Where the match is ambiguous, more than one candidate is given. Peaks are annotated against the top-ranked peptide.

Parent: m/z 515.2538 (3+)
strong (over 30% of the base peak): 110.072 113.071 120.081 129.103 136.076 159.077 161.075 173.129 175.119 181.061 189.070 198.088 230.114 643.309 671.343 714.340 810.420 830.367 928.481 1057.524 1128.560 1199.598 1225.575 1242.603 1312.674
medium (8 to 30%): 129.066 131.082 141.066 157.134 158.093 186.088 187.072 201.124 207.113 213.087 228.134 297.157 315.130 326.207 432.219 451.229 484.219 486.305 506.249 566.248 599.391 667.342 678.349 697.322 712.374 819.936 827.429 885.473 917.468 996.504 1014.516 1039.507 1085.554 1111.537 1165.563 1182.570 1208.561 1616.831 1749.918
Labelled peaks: 175.119 is y1 | 506.249 is y3 | 643.309 is y4 | 827.429 is y6 | 928.481 is y7 | 1057.524 is y8 | 1128.560 is y9 | 1242.603 is y10 | 678.349 is y11²⁺ | 189.070 is b2 | 158.093 is y1-NH3 | 697.322 is y5-NH3 | 1039.507 is y8-H2O | 1111.537 is y9-NH3 | 1225.575 is y10-NH3 | 161.075 is a2 | 315.130 is internal NAE | 110.072 is imm(H)
Proposed peptides: {"GMINAETLAHC[Carbamidomethyl]K[Carbamyl]R": "90%"}
PTMs: carbamidomethylation on C11 and carbamylation on K12 | Calculated monoisotopic mass: 1542.7395 Da | Explained intensity: 30% | Backbone bonds with an ion: 9 of 12 | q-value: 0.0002 | Species: Enterobacter cloacae | Residues whose order the peaks leave open: G1-M2, L8-A9, C11-K12

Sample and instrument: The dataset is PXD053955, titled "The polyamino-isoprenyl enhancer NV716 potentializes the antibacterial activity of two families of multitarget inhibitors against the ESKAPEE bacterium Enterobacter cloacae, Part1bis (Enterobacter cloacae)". Species of origin: Enterobacter cloacae. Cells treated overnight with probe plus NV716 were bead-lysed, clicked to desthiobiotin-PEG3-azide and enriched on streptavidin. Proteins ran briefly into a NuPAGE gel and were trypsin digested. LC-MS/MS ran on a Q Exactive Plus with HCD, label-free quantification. enzyme=trypsin. Instrument | Q Exactive Plus. Processing: isotope clusters collapsed and converted to charge 1; other peaks left as measured.